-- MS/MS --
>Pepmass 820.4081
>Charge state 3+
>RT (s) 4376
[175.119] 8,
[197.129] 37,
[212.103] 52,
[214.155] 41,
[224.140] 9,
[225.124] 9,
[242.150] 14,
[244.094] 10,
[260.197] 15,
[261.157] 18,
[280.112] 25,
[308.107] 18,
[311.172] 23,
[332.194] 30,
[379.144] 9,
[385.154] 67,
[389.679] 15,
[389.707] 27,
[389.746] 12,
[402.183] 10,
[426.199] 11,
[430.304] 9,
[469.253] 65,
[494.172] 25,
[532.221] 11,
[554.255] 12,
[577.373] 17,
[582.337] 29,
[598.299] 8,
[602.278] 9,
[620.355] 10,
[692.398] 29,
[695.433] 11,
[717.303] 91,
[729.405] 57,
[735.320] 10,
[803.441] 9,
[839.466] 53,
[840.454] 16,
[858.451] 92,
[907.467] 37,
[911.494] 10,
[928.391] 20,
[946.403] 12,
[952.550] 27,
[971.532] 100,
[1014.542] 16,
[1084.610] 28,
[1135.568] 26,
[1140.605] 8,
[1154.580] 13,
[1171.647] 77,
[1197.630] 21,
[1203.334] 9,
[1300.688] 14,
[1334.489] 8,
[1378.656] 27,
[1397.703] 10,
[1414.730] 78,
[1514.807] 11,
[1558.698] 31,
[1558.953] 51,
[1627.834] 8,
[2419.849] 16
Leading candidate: QLC[Carbamidomethyl]FADPNVNESLIEFLHAGGK, 0.99
Formula: C109H167N29O34S | Precursor error: +3.0 ppm | Backbone bonds with an ion: 16 of 21 | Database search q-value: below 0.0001 | Precursor neutral mass: 2458.202 Da | Order not shown by the fragments: Q1-L2, F4-D6, G20-K22
Fragment annotation: 212.103 [internal PN], 214.155 [a2], 224.140 [b2-H2O], 225.124 [b2-NH3], 242.150 [b2], 244.094 [internal NE], 261.157 [y3], 280.112 [internal C[Carbamidomethyl]F-CO], 308.107 [internal C[Carbamidomethyl]F], 311.172 [internal PNV], 332.194 [y4], 379.144 [internal C[Carbamidomethyl]FA], 385.154 [b3-NH3], 402.183 [b3], 426.199 [internal DPNV], 469.253 [y5], 494.172 [internal C[Carbamidomethyl]FAD], 532.221 [b4-NH3], 554.255 [internal PNVNE], 582.337 [y6], 602.278 [b5-H2O], 717.303 [b6-H2O], 729.405 [y7], 735.320 [b6], 858.451 [y8], 928.391 [b8-H2O], 946.403 [b8], 971.532 [y9], 1084.610 [y10], 1171.647 [y11], 1300.688 [y12], 1397.703 [y13-NH3], 1414.730 [y13], 1627.834 [y15]
Probable second peptide in the scan: VLAHAQGTELDEGGMLFDFGILK (3+), giving 260.197 [y2], 430.304 [y4], 577.373 [y5], 620.355 [b6], 692.398 [y6], 839.466 [y7], 907.467 [b9], 952.550 [y8], 1197.630 [y11], 1378.656 [b14]

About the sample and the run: The sample: organism: Treponema phagedenis; material: cell pellet. Digestion enzyme: trypsin. Acquisition was done on Q Exactive.